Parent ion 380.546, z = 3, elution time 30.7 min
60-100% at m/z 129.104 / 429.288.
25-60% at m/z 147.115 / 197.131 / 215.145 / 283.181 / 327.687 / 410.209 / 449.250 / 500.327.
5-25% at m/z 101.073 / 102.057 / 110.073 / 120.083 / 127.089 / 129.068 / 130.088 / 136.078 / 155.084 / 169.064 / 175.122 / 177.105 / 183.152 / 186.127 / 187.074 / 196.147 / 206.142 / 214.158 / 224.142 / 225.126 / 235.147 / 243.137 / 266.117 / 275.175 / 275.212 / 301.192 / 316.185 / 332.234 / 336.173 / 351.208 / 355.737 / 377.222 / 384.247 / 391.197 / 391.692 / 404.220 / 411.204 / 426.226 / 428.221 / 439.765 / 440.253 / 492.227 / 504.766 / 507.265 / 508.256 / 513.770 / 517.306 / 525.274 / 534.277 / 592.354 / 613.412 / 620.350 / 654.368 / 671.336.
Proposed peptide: LEGSVHIEGAK [0.99]
Explained intensity: 38%
Bond coverage: 8 of 10
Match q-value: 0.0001
From protein: UDP-N-acetylglucosamine 1-carboxyvinyltransferase (murA, A0A1D2JY01)
Protein positions: 12-22
Taxon: Brochothrix thermosphacta
Ion assignments: 147.115 is y1+, 275.175 is y3+, 404.220 is y4+, 517.306 is y5+, 654.368 is y6+, 327.687 is y6++, 377.222 is y7++, 449.250 is y9++, 513.770 is y10++, 243.137 is b2+, 129.104 is y1-H2O+, 130.088 is y1-NH3+, 504.766 is y10-H2O++, 225.126 is b2-H2O+, 215.145 is a2+, 102.057 is E immonium, 110.073 is H immonium
Apparently also in the isolation window: QIEGPLAPGKK, charge 3, m/z 379.90; its peaks: 275.212 is y2+, 332.234 is y3+, 428.221 is b4+, 429.288 is y4+, 500.327 is y5+, 525.274 is b5+, 613.412 is y6+

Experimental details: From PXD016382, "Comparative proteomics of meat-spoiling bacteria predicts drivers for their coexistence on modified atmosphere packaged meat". Experimental condition: material: bacterial cells; medium: meat simulation medium; time: exponential growth phase. Proteolytic enzyme: trypsin. Mass spectrometer Q Exactive HF-X, fragmentation HCD.